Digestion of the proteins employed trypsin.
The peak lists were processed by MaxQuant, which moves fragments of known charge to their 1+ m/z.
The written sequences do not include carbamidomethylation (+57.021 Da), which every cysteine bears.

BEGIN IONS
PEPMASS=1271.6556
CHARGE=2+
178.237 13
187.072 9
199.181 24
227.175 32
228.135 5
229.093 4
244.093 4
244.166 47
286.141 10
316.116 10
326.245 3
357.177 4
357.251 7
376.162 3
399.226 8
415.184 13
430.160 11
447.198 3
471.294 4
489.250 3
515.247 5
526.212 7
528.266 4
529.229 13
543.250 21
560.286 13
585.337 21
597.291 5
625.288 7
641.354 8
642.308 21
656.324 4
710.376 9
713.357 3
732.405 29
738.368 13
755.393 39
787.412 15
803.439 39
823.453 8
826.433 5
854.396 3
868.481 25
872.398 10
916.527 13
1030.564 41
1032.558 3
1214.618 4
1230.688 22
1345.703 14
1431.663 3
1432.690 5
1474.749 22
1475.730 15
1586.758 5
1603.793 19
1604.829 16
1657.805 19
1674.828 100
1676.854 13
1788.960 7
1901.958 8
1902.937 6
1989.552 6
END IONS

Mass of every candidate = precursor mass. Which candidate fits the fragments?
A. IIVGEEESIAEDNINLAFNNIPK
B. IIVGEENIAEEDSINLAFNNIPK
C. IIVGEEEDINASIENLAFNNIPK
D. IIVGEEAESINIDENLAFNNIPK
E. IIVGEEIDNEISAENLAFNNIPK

IIVGEENIAEEDSINLAFNNIPK, option B. b and y ions matched to peaks: 12 for A, 19 for B, 12 for C, 12 for D and 12 for E.

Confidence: 0.99
Identified fragments:
244.17  y2
357.25  y3
471.29  y4
585.34  y5
732.41  y6
803.44  y7
916.53  y8
1030.56  y9
1230.69  y11
1345.70  y12
1474.75  y13
1603.79  y14
1674.83  y15
1901.96  y17
227.18  b2
326.25  b3
641.35  b6
755.39  b7
868.48  b8
1586.76  y14-NH3
1657.81  y15-NH3
738.37  b7-NH3
199.18  a2
187.07  GE internal
228.14  NI internal
229.09  NN internal
244.09  EN internal
286.14  VGE internal
316.12  GEE internal
357.18  ENI internal
376.16  FNN internal
399.23  IVGE internal
415.18  VGEE internal
430.16  GEEN internal
447.20  AFNN internal
489.25  FNNI internal